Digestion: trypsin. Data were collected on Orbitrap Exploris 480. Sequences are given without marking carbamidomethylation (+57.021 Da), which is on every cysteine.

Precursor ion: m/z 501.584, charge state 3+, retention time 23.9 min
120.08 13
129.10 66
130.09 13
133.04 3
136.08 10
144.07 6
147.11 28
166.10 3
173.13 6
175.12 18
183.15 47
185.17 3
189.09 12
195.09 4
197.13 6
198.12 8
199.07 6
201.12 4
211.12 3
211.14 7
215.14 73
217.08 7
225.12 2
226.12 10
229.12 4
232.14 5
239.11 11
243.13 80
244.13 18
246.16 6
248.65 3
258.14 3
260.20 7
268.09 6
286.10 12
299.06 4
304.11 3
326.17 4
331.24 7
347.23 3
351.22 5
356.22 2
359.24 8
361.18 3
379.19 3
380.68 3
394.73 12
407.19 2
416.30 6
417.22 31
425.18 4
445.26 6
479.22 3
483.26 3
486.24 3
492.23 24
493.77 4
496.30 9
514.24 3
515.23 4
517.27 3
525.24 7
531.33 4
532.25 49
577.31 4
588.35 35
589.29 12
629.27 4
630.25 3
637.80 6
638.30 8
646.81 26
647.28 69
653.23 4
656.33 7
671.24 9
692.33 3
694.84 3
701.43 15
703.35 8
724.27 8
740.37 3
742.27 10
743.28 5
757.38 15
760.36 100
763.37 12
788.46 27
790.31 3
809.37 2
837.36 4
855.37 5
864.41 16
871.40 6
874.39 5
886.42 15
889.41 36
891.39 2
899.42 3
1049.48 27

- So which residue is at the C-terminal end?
  Arginine, i.e. R.

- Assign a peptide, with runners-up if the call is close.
  1. PIDKYETCHLAR - 99%

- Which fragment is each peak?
  133.04 -> immonium C(cam), 136.08 -> immonium Y, 175.12 -> y(1), 183.15 -> a(2), 211.14 -> b(2), 246.16 -> y(2), 248.65 -> y(4)^2+, 326.17 -> b(3), 359.24 -> y(3), 379.19 -> y(6)^2+, 496.30 -> y(4), 525.24 -> y(8)^2+, 589.29 -> y(9)^2+, 637.80 -> y(10)-H2O^2+, 638.30 -> y(10)-NH3^2+, 646.81 -> y(10)^2+, 656.33 -> y(5), 694.84 -> y(11)-NH3^2+, 703.35 -> y(11)^2+, 757.38 -> y(6), 886.42 -> y(7), 1049.48 -> y(8)